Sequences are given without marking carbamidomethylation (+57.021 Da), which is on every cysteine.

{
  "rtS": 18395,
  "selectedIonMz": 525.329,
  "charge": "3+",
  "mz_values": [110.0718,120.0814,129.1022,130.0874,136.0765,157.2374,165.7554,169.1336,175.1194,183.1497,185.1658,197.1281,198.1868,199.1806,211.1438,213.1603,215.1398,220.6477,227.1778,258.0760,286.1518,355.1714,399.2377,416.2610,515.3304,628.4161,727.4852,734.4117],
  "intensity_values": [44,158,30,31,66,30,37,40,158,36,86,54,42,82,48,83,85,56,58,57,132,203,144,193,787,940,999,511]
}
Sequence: IESPPPILVIVLQR [0.90]
Calculated mass: 1572.9603 Da
Matched intensity: 84%
Residues the ladder does not order: I1-I7, L12-Q13
Peaks accounted for:
175.1194 → y(1)
183.1497 → internal PI-28
185.1658 → internal LV-28
199.1806 → internal IL-28
211.1438 → internal PI
213.1603 → internal LV
215.1398 → a(2)
227.1778 → internal IL
286.1518 → y(2)-17
399.2377 → y(3)-17
416.2610 → y(3)
515.3304 → y(4)
628.4161 → y(5)
727.4852 → y(6)
734.4117 → b(7)

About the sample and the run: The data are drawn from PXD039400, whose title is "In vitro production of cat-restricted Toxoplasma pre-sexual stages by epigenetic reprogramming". The study covers Homo sapiens and Toxoplasma gondii RH. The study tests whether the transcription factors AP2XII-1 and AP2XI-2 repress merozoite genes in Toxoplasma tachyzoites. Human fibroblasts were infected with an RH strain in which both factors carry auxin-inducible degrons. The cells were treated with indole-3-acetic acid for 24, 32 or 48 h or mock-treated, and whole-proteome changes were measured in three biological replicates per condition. Enzyme used for proteolysis: trypsin. Instrument = Q Exactive HF.